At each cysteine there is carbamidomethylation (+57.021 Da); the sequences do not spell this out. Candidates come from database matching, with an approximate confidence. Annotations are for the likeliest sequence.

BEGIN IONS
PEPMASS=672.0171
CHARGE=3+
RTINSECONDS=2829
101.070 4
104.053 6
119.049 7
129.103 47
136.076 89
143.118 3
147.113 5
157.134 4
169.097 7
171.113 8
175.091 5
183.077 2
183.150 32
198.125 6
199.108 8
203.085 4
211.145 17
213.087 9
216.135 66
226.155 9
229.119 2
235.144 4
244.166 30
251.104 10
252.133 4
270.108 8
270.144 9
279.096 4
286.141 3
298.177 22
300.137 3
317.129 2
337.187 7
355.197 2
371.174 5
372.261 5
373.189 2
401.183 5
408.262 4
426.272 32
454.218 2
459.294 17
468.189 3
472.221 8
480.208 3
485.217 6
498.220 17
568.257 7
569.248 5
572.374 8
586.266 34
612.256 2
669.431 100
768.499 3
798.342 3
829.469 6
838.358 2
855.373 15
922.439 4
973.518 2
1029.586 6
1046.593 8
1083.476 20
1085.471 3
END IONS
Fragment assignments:
147.113 → y1 +K
244.166 → y2 +P
372.261 → y3 +K
459.294 → y4 +S
572.374 → y5 +I
669.431 → y6 +P
768.499 → y7 +V
1046.593 → y9 +DY
199.108 → b2 +TP
270.144 → b3 +A
401.183 → b4 +M
472.221 → b5 +A
586.266 → b6 +N
798.342 → b8 +PD
855.373 → b9 +G
1083.476 → b11 +ID
129.103 → y1-H2O
226.155 → y2-H2O
252.133 → b3-H2O
454.218 → b5-H2O
568.257 → b6-H2O
569.248 → b6-NH3
171.113 → a2
373.189 → a4
169.097 → internal-PA
175.091 → internal-AM-CO
183.150 → internal-PI-CO
198.125 → internal-SK-H2O
203.085 → internal-AM
211.145 → internal-PI
213.087 → internal-PD
216.135 → internal-SK
229.119 → internal-ID
251.104 → internal-DY-CO
270.108 → internal-PDG
279.096 → internal-DY
286.141 → internal-DGI
298.177 → internal-PIS
300.137 → internal-PAM
317.129 → internal-MAN
371.174 → internal-PAMA
426.272 → internal-PISK
485.217 → internal-PAMAN
498.220 → internal-PDGID
104.053 → imm M
136.076 → imm Y
Possible peptides:
  TPAMANPDGIDYVPISKPK (98%)
Molecular formula: C90H144N22O28S | Calculated monoisotopic mass: 2013.0241 Da | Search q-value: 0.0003 | Precursor neutral mass: 2013.029 Da

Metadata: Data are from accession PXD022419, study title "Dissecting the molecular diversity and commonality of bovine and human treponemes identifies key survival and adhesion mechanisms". Sample details: material: cell pellet. Protease: trypsin. MS used: Q Exactive.